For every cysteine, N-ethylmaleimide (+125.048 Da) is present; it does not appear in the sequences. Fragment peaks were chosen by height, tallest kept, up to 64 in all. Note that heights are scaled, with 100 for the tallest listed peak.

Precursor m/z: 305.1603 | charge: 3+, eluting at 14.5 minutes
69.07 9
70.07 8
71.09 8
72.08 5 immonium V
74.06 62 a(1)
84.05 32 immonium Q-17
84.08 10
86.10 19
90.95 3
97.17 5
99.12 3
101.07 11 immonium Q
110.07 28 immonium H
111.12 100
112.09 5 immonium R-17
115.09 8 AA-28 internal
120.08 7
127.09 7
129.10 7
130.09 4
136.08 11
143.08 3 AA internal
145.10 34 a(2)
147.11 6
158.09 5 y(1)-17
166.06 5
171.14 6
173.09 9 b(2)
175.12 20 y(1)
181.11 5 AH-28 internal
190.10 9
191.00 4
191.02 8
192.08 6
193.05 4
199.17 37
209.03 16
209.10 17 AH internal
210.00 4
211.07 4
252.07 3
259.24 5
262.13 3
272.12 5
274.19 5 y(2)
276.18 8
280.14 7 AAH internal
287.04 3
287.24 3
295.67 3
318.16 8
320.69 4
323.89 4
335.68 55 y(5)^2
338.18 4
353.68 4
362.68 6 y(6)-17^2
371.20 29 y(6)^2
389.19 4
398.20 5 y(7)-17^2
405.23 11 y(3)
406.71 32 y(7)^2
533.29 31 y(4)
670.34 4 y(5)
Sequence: TAAHQMVR
Confidence in the match: almost certain
Mods: none
Share of listed intensity explained: 54%
Bond coverage: 7 of 7
From protein: Not1, isoform H (Not1, A0A0B4LEZ3)
Protein positions: 1556-1563
Species: Drosophila melanogaster
Neutral mass: 912.459 Da
Stretches of unproven order: none

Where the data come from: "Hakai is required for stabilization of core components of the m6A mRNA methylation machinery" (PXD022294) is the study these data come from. The origin of the sample is Drosophila melanogaster. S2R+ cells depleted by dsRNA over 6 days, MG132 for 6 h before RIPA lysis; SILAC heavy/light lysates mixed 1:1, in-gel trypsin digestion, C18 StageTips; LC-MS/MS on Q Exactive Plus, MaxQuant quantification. Digestion of the proteins employed trypsin. Tandem mass spectra were obtained on Q Exactive Plus by means of HCD fragmentation.